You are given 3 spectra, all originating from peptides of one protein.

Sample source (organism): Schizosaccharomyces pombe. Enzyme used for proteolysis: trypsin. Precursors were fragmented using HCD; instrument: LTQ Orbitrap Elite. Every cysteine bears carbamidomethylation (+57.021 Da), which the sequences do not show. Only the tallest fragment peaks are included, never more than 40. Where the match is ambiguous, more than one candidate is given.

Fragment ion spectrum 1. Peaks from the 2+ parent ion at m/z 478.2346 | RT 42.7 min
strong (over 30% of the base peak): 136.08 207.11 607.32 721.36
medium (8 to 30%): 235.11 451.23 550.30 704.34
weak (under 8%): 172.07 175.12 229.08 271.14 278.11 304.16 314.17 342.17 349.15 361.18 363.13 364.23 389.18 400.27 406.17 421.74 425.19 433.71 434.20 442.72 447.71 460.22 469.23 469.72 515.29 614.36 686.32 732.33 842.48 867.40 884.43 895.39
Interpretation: AYNGVFER - near certain, 99%
Marked peaks: 136.08: imm(Y), 172.07: int. NG, 175.12: y1, 207.11: a2, 235.11: b2, 271.14: int. NGV, 278.11: int. YN, 304.16: y2, 349.15: b3, 361.18: y6++, 406.17: b4, 433.71: y7-H2O++, 434.20: y3-NH3, 442.72: y7++, 451.23: y3, 469.23: parent-H2O++, 469.72: parent-NH3++, 550.30: y4, 607.32: y5, 704.34: y6-NH3, 721.36: y6, 867.40: y7-NH3, 884.43: y7

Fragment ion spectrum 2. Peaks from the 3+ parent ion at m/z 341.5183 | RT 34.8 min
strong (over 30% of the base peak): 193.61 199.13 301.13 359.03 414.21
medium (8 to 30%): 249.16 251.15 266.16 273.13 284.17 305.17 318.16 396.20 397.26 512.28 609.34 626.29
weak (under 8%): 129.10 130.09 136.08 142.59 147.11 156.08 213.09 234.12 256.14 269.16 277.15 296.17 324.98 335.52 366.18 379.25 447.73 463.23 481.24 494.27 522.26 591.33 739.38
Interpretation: HYIPDLHK - near certain, 99%
Marked peaks: 129.10: y1-H2O, 130.09: y1-NH3, 136.08: imm(Y), 142.59: y2++, 147.11: y1, 199.13: y3++, 213.09: int. PD, 249.16: int. YI-CO, 251.15: int. LH, 256.14: b4++, 266.16: y2-H2O, 273.13: a2, 277.15: int. YI, 284.17: y2, 296.17: y5-H2O++, 301.13: b2, 305.17: y5++, 335.52: parent-H2O+++, 366.18: int. DLH, 379.25: y3-H2O, 396.20: b3-H2O, 397.26: y3, 414.21: b3, 463.23: int. PDLH, 494.27: y4-H2O, 512.28: y4, 591.33: y5-H2O, 609.34: y5, 626.29: b5, 739.38: b6

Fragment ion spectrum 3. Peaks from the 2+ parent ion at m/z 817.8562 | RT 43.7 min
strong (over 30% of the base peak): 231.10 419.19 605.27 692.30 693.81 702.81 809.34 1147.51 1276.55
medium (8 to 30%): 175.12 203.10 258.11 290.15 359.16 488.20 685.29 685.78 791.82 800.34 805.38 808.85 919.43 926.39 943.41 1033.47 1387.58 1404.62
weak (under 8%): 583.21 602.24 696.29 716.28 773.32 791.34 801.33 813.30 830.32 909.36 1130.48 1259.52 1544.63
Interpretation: TEQENNNLSWEDR - near certain, 99%
Marked peaks: 175.12: y1, 203.10: a2, 231.10: b2, 258.11: int. EQ, 290.15: y2, 359.16: b3, 419.19: y3, 488.20: b4, 602.24: b5, 605.27: y4, 692.30: y5, 693.81: y11-H2O++, 702.81: y11++, 716.28: b6, 805.38: y6, 808.85: parent-H2O++, 809.34: parent-NH3++, 813.30: b7-NH3, 830.32: b7, 919.43: y7, 926.39: b8-NH3, 943.41: b8, 1033.47: y8, 1130.48: y9-NH3, 1147.51: y9, 1259.52: y10-NH3, 1276.55: y10, 1387.58: y11-NH3, 1404.62: y11

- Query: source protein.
  Pre-mRNA-splicing factor cwf22 (cwf22, Q9P6R9).

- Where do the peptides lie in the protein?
  TEQENNNLSWEDR (36-48), HYIPDLHK (49-56), AYNGVFER (272-279).

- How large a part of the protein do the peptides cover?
  That is 29 of 887 residues, so 3%.